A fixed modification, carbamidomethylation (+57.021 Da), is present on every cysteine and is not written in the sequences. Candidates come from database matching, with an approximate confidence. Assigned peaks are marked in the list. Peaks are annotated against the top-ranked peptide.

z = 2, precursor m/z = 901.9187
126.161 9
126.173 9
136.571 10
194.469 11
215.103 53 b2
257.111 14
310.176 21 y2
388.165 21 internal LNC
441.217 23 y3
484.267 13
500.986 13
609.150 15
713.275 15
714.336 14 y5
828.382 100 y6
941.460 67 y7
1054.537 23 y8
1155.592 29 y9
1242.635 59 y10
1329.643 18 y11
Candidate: VDSDGSSTLLNCLMYK
Est. probability: 0.99
Theoretical neutral mass: 1801.8226 Da
Precursor mass error: +0.1 ppm
Intensity explained: 80%
Bond coverage: 10 of 15
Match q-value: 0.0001
From protein: Dolichyl-diphosphooligosaccharide--protein glycosyltransferase subunit STT3A (LOC113492948, A0A7E5VDZ4)
Position in protein: 632-647
Measured neutral mass: 1801.823 Da

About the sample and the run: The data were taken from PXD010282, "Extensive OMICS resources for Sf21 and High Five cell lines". Organisms in this study: Spodoptera frugiperda and Trichoplusia ni. Conditions of this sample: strain: High Five; material: cells; extract: tryptic peptides, high pH reversed-phase prefractionated; method: MaxQuant Andromeda peak list, HCD FTMS. The enzyme used for digestion was trypsin. Peaks come from MaxQuant's processed lists, in which most multiply charged fragments are given as 1+.